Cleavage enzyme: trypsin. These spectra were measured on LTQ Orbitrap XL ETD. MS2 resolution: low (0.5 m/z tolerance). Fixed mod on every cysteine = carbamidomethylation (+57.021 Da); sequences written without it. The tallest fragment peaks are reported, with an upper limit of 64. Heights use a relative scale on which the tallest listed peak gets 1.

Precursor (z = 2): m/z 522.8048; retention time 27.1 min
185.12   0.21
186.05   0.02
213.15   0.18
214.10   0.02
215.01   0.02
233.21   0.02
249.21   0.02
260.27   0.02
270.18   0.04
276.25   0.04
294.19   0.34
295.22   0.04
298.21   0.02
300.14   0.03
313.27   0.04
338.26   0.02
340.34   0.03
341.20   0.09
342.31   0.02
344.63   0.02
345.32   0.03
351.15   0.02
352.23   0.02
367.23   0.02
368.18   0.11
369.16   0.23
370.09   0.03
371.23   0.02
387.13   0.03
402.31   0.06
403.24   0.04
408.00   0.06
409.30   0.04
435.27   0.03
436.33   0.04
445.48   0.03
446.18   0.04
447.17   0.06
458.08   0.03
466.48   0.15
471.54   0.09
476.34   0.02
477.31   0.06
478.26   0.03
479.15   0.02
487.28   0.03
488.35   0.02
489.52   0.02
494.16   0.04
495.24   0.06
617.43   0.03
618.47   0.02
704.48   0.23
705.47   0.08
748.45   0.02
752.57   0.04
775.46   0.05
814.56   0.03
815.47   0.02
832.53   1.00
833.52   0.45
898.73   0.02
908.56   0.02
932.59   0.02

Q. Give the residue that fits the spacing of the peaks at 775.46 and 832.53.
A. That is a gap of 57.07, so it matches glycine (G) (residue mass 57.02).

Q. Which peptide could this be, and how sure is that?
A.
  LVGASNTAAIK | 0.99

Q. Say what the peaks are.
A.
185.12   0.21 a2
186.05   0.02 ?
213.15   0.18 b2
214.10   0.02 ?
215.01   0.02 ?
233.21   0.02 ?
249.21   0.02 ?
260.27   0.02 y2
270.18   0.04 b3
276.25   0.04 ?
294.19   0.34 ?
295.22   0.04 ?
298.21   0.02 ?
300.14   0.03 ?
313.27   0.04 ?
338.26   0.02 ?
340.34   0.03 ?
341.20   0.09 b4
342.31   0.02 ?
344.63   0.02 ?
345.32   0.03 ?
351.15   0.02 ?
352.23   0.02 ?
367.23   0.02 ?
368.18   0.11 ?
369.16   0.23 ?
370.09   0.03 ?
371.23   0.02 ?
387.13   0.03 ?
402.31   0.06 y4
403.24   0.04 ?
408.00   0.06 ?
409.30   0.04 ?
435.27   0.03 ?
436.33   0.04 ?
445.48   0.03 ?
446.18   0.04 ?
447.17   0.06 ?
458.08   0.03 ?
466.48   0.15 y10²⁺
471.54   0.09 ?
476.34   0.02 ?
477.31   0.06 ?
478.26   0.03 ?
479.15   0.02 ?
487.28   0.03 ?
488.35   0.02 ?
489.52   0.02 ?
494.16   0.04 ?
495.24   0.06 ?
617.43   0.03 y6
618.47   0.02 ?
704.48   0.23 y7
705.47   0.08 y7 M+1
748.45   0.02 ?
752.57   0.04 ?
775.46   0.05 y8
814.56   0.03 y9-H2O
815.47   0.02 ?
832.53   1.00 y9
833.52   0.45 y9 M+1
898.73   0.02 ?
908.56   0.02 ?
932.59   0.02 ?

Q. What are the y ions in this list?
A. y2, y4, y6, y7, y8, y9 and y10.